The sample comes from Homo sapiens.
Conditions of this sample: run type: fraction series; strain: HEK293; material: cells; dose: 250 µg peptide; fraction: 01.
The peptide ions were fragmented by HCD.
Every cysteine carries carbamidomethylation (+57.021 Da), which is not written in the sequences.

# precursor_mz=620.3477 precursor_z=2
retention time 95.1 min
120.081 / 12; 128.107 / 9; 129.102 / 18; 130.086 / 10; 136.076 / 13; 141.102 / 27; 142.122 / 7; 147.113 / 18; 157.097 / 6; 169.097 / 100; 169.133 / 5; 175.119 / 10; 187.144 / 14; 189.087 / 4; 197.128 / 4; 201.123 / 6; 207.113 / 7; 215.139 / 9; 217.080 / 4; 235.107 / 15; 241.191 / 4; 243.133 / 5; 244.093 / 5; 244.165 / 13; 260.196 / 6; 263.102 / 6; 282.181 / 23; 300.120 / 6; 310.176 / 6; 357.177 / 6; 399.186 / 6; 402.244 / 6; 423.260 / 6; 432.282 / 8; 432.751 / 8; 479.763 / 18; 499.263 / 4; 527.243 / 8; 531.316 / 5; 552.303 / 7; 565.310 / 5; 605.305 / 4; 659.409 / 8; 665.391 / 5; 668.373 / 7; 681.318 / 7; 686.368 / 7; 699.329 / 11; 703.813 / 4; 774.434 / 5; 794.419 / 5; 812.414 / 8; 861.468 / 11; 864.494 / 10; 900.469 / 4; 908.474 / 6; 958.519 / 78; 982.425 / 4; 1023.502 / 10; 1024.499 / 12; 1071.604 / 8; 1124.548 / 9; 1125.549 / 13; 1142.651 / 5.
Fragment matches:
147.113 → y1 +K
260.196 → y2 +I
432.282 → y4 +TA
659.409 → y6 +VQ
774.434 → y7 +D
861.468 → y8 +S
958.519 → y9 +P
479.763 → y9++
1071.604 → y10 +L
1142.651 → y11 +A
169.097 → b2 +PA
282.181 → b3 +L
129.102 → y1-H2O
130.086 → y1-NH3
141.102 → a2
300.120 → PSD internal
399.186 → PSDV internal
527.243 → PSDVQ internal
Top candidate: PALPSDVQTAIK
Reliability: near certain, 99%
Lower-ranked matches: none
Molecular formula: C55H94N14O18
Cleavages seen: 9 of 11
Species: Homo sapiens
Measured neutral mass: 1238.681 Da
Order taken from the database: V7-Q8, T9-A10